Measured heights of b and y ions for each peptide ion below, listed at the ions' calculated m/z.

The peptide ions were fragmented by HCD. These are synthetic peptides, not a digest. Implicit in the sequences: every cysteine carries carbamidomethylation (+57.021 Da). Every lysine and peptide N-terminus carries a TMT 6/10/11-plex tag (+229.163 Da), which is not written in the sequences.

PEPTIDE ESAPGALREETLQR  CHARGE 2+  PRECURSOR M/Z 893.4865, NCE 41
175.119 999 y1
303.178 100 y2
359.213 639 b1
446.245 819 b2
517.282 779 b3
635.349 350 y11^2+
646.352 170 y5
671.356 140 b5
714.384 599 y13^2+
742.393 340 b6
806.431 180 b13^2+
855.477 150 b7
1269.691 140 y11
1611.854 320 b13

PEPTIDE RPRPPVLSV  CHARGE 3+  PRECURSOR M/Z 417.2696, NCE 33
118.086 244 y1
193.639 57 b1^2+
205.118 439 y2
318.202 16 y3
320.216 41 b3^2+
368.743 8 b4^2+
384.242 585 y7^2+
386.271 41 b1
417.269 999 b5^2+
466.803 812 b6^2+
514.324 16 y5
523.345 634 b7^2+
566.861 325 b8^2+
611.376 8 y6
639.425 16 b3
864.530 16 y8

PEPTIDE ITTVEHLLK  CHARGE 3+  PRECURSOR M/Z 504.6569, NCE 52
343.254 619 b1
370.255 10 y4^2+
376.276 779 y1
444.302 649 b2
455.763 40 b6^2+
484.311 20 y6^2+
489.360 729 y2
545.350 999 b3
602.444 220 y3
644.418 360 b4
739.503 20 y4
773.461 280 b5

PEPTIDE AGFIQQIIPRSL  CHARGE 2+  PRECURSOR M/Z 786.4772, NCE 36
132.102 20 y1
219.134 30 y2
301.207 529 b1
358.229 350 b2
375.235 60 y3
472.288 979 y4
505.297 849 b3
585.372 320 y5
618.381 679 b4
677.414 300 b10^2+
698.456 200 y6
720.930 150 b11^2+
746.440 589 b5
826.515 230 y7
874.498 999 b6
954.573 400 y8
987.582 779 b7
1067.657 280 y9
1100.667 539 b8
1197.719 20 b9
1214.726 130 y10
1271.747 450 y11

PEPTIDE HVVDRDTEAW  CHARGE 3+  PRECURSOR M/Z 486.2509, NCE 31
205.097 210 y1
276.134 50 y2
367.229 100 b1
418.751 10 b5^2+
466.298 60 b2
476.264 80 b6^2+
526.788 70 b7^2+
565.366 10 b3
591.309 999 b8^2+
626.828 480 b9^2+
680.393 50 b4
892.380 30 y7
991.448 30 y8
1181.611 10 b8

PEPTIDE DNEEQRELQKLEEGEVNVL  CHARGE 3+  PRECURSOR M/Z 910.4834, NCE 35
132.102 136 y1
231.170 409 y2
345.197 999 b1
459.240 182 b2
501.246 182 b6^2+
565.767 227 b7^2+
588.283 409 b3
622.309 91 b8^2+
686.339 136 b9^2+
717.325 772 b4
864.968 227 b10^2+
921.510 136 b11^2+
986.031 363 b12^2+
1001.485 91 b6
1007.063 136 y15^2+
1050.552 273 b13^2+
1079.063 273 b14^2+
1143.584 772 b15^2+
1193.119 227 b16^2+
1250.140 318 b17^2+
1371.670 91 b9

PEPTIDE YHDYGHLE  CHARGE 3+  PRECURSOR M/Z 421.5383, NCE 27
148.060 300 y1
261.145 290 y2
265.650 539 b2^2+
323.163 460 b3^2+
393.234 360 b1
398.203 80 y3
404.695 50 b4^2+
433.206 190 b5^2+
435.691 30 y7^2+
455.225 130 y4
501.735 999 b6^2+
530.292 110 b2
558.277 60 b7^2+
618.288 120 y5
645.319 210 b3
733.315 130 y6
808.383 100 b4
865.404 390 b5

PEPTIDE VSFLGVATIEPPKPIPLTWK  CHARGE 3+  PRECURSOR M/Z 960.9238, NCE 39
329.239 300 b1
376.276 290 y1
416.271 280 b2
562.355 260 y2
563.339 420 b3
663.403 260 y3
676.423 330 b4
720.971 130 y8^2+
733.445 599 b5
769.497 170 y9^2+
776.487 40 y4
818.024 949 y10^2+
832.513 440 b6
873.540 999 y5
882.545 40 y11^2+
899.548 190 b13^2+
903.550 340 b7
989.611 20 y13^2+
1004.598 350 b8
1025.129 20 y14^2+
1083.676 460 y7
1103.174 20 y16^2+
1117.682 80 b9
1246.724 300 b10
1343.777 20 b11
1440.934 40 y8
1537.987 40 y9
1635.040 70 y10

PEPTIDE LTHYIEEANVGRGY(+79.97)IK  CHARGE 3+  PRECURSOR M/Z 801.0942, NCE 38
291.184 150 b3^2+
343.254 999 b1
372.716 260 b4^2+
376.276 859 y1
429.258 120 b5^2+
444.302 659 b2
473.260 90 y5^2+
489.360 230 y2
493.779 320 b6^2+
501.770 370 y6^2+
551.305 200 y7^2+
558.300 410 b7^2+
581.361 699 b3
593.819 270 b8^2+
608.326 110 y8^2+
643.845 470 y9^2+
650.840 210 b9^2+
700.375 130 b10^2+
708.366 190 y10^2+
732.389 80 y3
744.424 500 b4
789.411 719 y4
806.936 180 b12^2+
829.429 270 y12^2+
857.508 240 b5
910.961 509 y13^2+
956.961 50 b14^2+
979.490 230 y14^2+
986.551 280 b6
1002.534 90 y6
1013.503 90 b15^2+
1030.014 340 y15^2+
1115.593 350 b7
1186.631 80 b8
1215.645 50 y8
1286.682 60 y9
1300.673 130 b9
1399.742 60 b10

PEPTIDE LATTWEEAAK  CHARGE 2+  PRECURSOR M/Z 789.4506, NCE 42
343.254 999 b1
376.276 649 y1
414.291 729 b2
447.313 420 y2
515.339 460 b3
518.350 420 y3
616.387 380 b4
647.393 260 y4
776.435 210 y5
802.466 110 b5
931.509 210 b6
962.514 110 y6
1060.551 170 b7
1063.562 60 y7
1131.588 80 b8
1164.610 50 y8
1202.625 30 b9
1235.647 60 y9

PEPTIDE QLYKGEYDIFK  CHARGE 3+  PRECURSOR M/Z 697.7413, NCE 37
120.081 21 imm F
358.229 404 b1
376.276 468 y1
471.313 213 b2
496.321 128 b4^2+
523.344 468 y2
524.831 42 b5^2+
589.353 298 b6^2+
634.376 149 b3
636.428 425 y3
670.884 85 b7^2+
728.398 999 b8^2+
729.424 149 y8^2+
751.455 128 y4
784.940 191 b9^2+
810.956 170 y9^2+
858.474 128 b10^2+
867.498 298 y10^2+
914.518 128 y5
1043.561 42 y6
1100.583 149 y7
1177.698 21 b6
1455.788 64 b8